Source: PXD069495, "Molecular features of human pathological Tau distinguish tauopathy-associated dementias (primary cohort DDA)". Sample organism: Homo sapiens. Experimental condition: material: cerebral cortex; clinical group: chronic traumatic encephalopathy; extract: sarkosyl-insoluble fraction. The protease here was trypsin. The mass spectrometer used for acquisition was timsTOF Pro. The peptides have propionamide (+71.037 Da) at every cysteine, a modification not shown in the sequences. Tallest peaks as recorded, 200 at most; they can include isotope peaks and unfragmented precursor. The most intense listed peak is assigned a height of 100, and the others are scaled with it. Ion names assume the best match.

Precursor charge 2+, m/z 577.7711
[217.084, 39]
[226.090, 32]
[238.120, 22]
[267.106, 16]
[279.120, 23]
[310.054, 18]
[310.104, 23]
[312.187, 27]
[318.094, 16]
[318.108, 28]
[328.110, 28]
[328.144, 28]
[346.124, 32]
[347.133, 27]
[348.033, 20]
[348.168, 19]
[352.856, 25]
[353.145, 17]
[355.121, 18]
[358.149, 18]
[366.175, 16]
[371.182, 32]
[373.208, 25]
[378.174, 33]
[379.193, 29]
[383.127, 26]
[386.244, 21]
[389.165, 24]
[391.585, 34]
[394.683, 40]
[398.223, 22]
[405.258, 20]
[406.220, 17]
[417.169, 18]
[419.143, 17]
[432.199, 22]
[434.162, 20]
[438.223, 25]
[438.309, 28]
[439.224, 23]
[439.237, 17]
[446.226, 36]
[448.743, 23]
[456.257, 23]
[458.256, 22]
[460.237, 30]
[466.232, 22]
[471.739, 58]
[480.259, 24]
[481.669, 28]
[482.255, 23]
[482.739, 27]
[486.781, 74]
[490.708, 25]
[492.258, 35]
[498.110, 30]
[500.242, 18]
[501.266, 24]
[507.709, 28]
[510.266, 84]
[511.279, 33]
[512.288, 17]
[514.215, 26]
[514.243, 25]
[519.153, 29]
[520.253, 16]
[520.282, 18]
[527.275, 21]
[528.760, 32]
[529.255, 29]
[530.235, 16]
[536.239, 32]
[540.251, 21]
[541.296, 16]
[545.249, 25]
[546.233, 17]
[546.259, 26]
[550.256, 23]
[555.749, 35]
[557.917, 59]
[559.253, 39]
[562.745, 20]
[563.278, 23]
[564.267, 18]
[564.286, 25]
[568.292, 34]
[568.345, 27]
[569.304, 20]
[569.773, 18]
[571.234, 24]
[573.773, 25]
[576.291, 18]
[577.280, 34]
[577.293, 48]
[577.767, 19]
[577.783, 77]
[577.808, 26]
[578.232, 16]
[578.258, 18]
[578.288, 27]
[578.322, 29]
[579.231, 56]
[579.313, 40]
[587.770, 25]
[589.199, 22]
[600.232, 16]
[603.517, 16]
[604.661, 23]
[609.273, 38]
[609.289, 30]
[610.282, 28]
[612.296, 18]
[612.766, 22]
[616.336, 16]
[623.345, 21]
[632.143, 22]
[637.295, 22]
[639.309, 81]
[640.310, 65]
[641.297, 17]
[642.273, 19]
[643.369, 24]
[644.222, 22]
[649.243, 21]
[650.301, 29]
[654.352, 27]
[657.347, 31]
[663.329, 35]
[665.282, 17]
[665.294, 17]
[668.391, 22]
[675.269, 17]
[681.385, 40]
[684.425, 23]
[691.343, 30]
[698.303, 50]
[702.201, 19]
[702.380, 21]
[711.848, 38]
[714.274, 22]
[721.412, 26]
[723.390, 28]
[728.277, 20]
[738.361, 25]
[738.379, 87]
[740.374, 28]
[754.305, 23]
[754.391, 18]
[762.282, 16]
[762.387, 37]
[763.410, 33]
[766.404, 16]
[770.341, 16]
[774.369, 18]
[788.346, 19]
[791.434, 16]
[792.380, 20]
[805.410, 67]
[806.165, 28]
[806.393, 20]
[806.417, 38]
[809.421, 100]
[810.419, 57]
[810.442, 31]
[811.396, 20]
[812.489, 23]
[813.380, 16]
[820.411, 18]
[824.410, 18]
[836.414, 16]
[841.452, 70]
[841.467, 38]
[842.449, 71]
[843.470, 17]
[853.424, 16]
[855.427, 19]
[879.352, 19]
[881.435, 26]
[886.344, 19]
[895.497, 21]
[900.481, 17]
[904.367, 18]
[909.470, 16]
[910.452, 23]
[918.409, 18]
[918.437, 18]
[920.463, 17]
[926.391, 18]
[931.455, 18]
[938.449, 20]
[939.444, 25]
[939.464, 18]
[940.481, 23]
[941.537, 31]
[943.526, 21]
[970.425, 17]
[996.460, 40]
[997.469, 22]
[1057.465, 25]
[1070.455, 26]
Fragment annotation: 439.237 is y3; 510.266 is y4; 639.309 is y5; 738.379 is y6; 809.421 is y7; 938.449 is y8; 217.084 is b2; 346.124 is b3; 417.169 is b4; 492.258 is y4-H2O; 792.380 is y7-NH3; 920.463 is y8-H2O; 328.110 is b3-H2O; 698.303 is b7-H2O; 389.165 is a4; 577.767 is precursor 2+; 640.310 is y5 iso1; 810.419 is y7 iso1
Best candidate: SEEAVEAYTR
Conf.: 99%
Mods: none | Molecular formula: C48H75N13O20 | Monoisotopic mass: 1153.5251 Da | Mass error: +2.2 ppm | Neutral mass: 1153.528 Da